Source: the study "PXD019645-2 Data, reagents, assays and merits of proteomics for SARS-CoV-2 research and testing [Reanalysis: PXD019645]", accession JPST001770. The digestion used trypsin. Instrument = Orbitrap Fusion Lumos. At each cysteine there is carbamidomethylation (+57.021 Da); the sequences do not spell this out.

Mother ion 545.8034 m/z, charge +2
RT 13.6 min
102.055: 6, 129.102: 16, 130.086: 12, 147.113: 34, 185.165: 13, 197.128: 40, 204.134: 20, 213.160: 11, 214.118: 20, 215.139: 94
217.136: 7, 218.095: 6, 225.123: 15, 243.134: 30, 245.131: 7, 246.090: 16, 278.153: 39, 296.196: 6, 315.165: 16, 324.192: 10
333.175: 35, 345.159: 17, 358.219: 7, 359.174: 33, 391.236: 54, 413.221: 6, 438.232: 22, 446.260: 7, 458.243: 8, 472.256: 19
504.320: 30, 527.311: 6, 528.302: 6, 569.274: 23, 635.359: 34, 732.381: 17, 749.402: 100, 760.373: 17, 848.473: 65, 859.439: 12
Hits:
1. ELVNMILMK (prob. 0.99)
Modifications: none
Calculated monoisotopic mass: 1089.5926 Da
Order not fixed by the main ion series: E1-L2
What each peak is: 749.40 (y6) | 215.14 (a2) | 848.47 (y7) | 391.24 (y3) | 278.15 (y2) | 147.11 (y1) | 635.36 (y5) | 359.17 (int NMI) | 504.32 (y4) | 243.13 (b2) | 569.27 (b5-H2O) | 438.23 (b4-H2O) | 214.12 (int VN) | 472.26 (int NMIL) | 345.16 (int VNM) | 732.38 (y6-NH3) | 246.09 (int NM) | 129.10 (y1-H2O) | 225.12 (b2-H2O) | 185.17 (int LV-CO) | 130.09 (y1-NH3) | 213.16 (int LV) | 324.19 (b3-H2O) | 458.24 (int LVNM) | 245.13 (int MI) | 217.14 (int MI-CO) | 102.06 (a1) | 218.10 (int NM-CO)